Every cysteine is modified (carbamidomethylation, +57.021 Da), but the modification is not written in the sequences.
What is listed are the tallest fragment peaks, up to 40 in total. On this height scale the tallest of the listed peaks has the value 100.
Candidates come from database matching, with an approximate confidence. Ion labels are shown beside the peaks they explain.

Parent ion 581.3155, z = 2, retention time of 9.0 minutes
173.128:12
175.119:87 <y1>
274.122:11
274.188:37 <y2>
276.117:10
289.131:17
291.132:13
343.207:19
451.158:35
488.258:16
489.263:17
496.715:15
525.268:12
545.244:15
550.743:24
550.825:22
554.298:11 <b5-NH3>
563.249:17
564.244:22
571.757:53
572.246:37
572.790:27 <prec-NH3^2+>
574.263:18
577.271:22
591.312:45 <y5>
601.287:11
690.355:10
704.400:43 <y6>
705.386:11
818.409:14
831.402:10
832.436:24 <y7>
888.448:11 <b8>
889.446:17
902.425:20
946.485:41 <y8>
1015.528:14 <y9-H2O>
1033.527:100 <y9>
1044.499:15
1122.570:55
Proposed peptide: KSNQLSTEVR [secure, 99%]
Elemental formula: C47H84N16O18
Neutral mass: 1160.616 Da

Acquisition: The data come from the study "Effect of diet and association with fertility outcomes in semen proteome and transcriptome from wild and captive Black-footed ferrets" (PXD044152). The sample was obtained from Mustela nigripes. The sample: material: semen (pooled by diet group); method: C18 nanoLC 60 min, Orbitrap Exploris 480, data-dependent acquisition. Digested with trypsin.